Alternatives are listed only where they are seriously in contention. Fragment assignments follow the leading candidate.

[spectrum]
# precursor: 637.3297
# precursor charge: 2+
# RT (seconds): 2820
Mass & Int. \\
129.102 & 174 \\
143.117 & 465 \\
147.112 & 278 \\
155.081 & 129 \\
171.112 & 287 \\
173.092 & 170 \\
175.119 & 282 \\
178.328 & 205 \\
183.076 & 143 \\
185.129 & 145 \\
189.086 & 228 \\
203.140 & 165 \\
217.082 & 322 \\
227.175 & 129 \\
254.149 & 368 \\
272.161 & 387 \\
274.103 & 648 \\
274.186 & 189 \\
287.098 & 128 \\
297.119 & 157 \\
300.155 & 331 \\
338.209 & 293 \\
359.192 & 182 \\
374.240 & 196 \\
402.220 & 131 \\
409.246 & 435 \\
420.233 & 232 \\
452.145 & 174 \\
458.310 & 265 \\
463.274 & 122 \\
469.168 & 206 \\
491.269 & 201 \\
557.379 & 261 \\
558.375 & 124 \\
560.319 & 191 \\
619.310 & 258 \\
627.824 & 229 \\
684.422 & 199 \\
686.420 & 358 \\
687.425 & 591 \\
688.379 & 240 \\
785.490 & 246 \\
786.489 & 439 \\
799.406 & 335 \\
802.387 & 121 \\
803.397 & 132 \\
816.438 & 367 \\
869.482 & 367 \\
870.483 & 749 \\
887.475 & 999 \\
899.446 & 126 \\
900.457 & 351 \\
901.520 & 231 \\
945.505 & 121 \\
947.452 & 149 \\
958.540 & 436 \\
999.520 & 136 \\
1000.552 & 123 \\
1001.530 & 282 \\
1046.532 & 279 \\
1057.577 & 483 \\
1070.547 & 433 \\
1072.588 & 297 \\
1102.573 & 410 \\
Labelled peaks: 129.10 -> y1-H2O+, 147.11 -> y1+, 189.09 -> a2+, 217.08 -> b2+, 274.10 -> b3+, 300.16 -> internal EGL, 374.24 -> y4+, 560.32 -> y5+, 688.38 -> y6+, 799.41 -> y7-NH3+, 816.44 -> y7+, 887.48 -> y8+, 1000.55 -> y9+, 1057.58 -> y10+
Likeliest peptide: SEGLAQQWGAVK - 0.99
Molecular formula: C56H88N16O18; Calculated mass: 1272.6463 Da; Precursor mass error: -1.1 ppm; Bond coverage: 8 of 11; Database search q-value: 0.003; Cleavage: one end was not made by the enzyme

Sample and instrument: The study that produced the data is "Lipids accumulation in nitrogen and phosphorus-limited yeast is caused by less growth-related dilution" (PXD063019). The study's record names Yarrowia lipolytica and Rhodotorula toruloides. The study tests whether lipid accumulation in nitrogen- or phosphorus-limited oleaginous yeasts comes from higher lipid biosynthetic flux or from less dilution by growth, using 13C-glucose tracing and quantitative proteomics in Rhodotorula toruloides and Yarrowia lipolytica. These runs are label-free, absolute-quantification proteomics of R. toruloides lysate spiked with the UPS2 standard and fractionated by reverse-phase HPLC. Recorded for this sample: strain: IFO0880; material: cells; method: label-free data-dependent acquisition, Orbitrap Fusion Lumos. Proteins were subjected to digestion with trypsin. MS2 fragmentation method: HCD.